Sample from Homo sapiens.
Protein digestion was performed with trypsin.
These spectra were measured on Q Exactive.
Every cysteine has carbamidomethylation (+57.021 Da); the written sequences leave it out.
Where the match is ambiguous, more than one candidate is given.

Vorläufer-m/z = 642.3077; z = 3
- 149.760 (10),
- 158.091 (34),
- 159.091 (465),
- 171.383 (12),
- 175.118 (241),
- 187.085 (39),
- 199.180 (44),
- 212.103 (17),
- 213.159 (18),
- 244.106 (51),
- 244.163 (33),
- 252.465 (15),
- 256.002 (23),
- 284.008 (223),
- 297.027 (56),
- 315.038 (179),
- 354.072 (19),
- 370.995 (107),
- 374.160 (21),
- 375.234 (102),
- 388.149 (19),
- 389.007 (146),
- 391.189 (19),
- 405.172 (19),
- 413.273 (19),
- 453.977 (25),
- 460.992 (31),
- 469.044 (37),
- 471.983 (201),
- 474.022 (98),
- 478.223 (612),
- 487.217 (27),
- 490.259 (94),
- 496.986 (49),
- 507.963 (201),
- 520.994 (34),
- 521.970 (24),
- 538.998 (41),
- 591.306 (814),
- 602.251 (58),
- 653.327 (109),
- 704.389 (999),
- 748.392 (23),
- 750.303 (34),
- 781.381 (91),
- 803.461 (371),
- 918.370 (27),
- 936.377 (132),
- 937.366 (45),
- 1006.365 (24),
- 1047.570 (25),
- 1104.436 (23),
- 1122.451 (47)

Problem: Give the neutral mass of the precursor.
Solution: Subtract 1.00728 from the m/z and multiply the result by 3: 1923.901 Da.

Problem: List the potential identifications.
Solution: QEFVDMEGWVLLSTDR - very strong

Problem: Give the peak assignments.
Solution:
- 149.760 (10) unassigned,
- 158.091 (34) y1-NH3,
- 159.091 (465) immonium W,
- 171.383 (12) unassigned,
- 175.118 (241) y1,
- 187.085 (39) unassigned,
- 199.180 (44) unassigned,
- 212.103 (17) unassigned,
- 213.159 (18) VL internal,
- 244.106 (51) GW internal,
- 244.163 (33) unassigned,
- 252.465 (15) unassigned,
- 256.002 (23) unassigned,
- 284.008 (223) unassigned,
- 297.027 (56) unassigned,
- 315.038 (179) unassigned,
- 354.072 (19) unassigned,
- 370.995 (107) unassigned,
- 374.160 (21) y3-NH3,
- 375.234 (102) unassigned,
- 388.149 (19) b3-NH3,
- 389.007 (146) unassigned,
- 391.189 (19) y3,
- 405.172 (19) b3,
- 413.273 (19) VLLS internal,
- 453.977 (25) unassigned,
- 460.992 (31) unassigned,
- 469.044 (37) unassigned,
- 471.983 (201) unassigned,
- 474.022 (98) unassigned,
- 478.223 (612) y4,
- 487.217 (27) b4-NH3,
- 490.259 (94) unassigned,
- 496.986 (49) unassigned,
- 507.963 (201) unassigned,
- 520.994 (34) unassigned,
- 521.970 (24) unassigned,
- 538.998 (41) unassigned,
- 591.306 (814) y5,
- 602.251 (58) b5-NH3,
- 653.327 (109) unassigned,
- 704.389 (999) y6,
- 748.392 (23) unassigned,
- 750.303 (34) b6,
- 781.381 (91) unassigned,
- 803.461 (371) y7,
- 918.370 (27) b8-H2O,
- 936.377 (132) b8,
- 937.366 (45) unassigned,
- 1006.365 (24) unassigned,
- 1047.570 (25) unassigned,
- 1104.436 (23) b9-H2O,
- 1122.451 (47) b9

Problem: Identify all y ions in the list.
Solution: y1, y3, y4, y5, y6 and y7.